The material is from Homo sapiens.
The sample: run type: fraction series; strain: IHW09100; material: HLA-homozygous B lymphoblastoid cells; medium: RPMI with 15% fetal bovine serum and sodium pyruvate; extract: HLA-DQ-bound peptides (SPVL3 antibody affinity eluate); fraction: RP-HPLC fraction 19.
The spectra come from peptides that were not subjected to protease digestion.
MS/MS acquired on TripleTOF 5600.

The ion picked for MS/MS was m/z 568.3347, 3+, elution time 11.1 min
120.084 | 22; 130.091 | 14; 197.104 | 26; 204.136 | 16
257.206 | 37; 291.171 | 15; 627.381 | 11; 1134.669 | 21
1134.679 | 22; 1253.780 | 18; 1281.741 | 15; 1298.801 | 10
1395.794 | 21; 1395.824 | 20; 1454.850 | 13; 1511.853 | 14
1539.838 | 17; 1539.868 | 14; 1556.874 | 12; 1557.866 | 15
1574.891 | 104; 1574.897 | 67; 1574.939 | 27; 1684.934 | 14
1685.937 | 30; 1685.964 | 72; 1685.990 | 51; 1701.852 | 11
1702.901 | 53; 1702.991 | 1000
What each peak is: y2 (204.136) | y3 (291.171) | b12 (1298.801) | b15 (1556.874) | y1-NH3 (130.091) | b2-NH3 (197.104) | b11-NH3 (1134.679) | b12-NH3 (1281.741) | b13-NH3 (1395.794) | b15-NH3 (1539.838) | precursor (1702.991) | b15 M+1 (1557.866)
Possible peptides:
1. GRIGRLVTRAAFNSGK 0.90
Mods: none
Formula: C73H127N27O20
Error: +4.2 ppm
Share of listed intensity explained: 66%
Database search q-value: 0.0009
Measured neutral mass: 1701.982 Da
Order not fixed by the main ion series: G1-F12